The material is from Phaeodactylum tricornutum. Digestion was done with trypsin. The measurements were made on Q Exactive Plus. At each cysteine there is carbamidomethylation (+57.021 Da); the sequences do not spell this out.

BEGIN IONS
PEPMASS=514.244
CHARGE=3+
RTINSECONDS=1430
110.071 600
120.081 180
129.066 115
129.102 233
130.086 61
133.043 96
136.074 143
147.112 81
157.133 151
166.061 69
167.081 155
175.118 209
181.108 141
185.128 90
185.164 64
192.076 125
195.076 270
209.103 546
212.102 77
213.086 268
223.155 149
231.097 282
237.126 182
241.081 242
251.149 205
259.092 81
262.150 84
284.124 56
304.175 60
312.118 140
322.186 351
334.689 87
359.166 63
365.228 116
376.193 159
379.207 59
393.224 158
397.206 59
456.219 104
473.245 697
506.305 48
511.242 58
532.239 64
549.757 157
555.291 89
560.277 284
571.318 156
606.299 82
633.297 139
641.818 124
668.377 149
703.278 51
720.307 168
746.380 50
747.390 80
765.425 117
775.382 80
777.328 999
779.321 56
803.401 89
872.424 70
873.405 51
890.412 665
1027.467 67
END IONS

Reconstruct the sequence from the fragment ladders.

At charge 3+, a precursor m/z of 514.244 gives a neutral mass of 1539.710 Da.

y series | from C-terminus | start H2O + H+ (19.018):
y1 175.118: +156.100 = R
y2 262.150: +87.032 = S
y3 376.193: +114.043 = N
y4 473.245: +97.052 = P
y5 560.277: +87.032 = S
y6 720.307: +160.030 = C(+57.02)
y7 777.328: +57.021 = G
y8 890.412: +113.084 = L/I
y9 1027.467: +137.055 = H
Step from the last y ion to MH+: 513.25 = a stretch that the mass alone does not identify

From these steps alone: [gap 513.25]HLGCSPNSR. Each L may be isoleucine.

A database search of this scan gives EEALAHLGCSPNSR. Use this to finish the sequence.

- EEALA: calculated 513.243, observed 513.25
Calculated mass 1539.710 Da; observed 1539.710 Da.

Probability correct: 99%
Ions assigned: 175.12 -> y1; 262.15 -> y2; 376.19 -> y3; 473.25 -> y4; 237.13 -> y4^2; 560.28 -> y5; 720.31 -> y6; 777.33 -> y7; 890.41 -> y8; 1027.47 -> y9; 549.76 -> y10^2; 606.30 -> y11^2; 641.82 -> y12^2; 259.09 -> b2; 359.17 -> y3-17; 456.22 -> y4-17; 703.28 -> y6-17; 241.08 -> b2-18; 312.12 -> b3-18; 633.30 -> b6-18; 746.38 -> b7-18; 803.40 -> b8-18; 231.10 -> a2; 157.13 -> int AL-28; 181.11 -> int AH-28; 185.13 -> int AL; 209.10 -> int AH; 212.10 -> int PN; 223.16 -> int HL-28; 251.15 -> int HL; 322.19 -> int LAH; 379.21 -> int AHLG; 393.22 -> int ALAH; 110.07 -> imm H; 133.04 -> imm C(cam)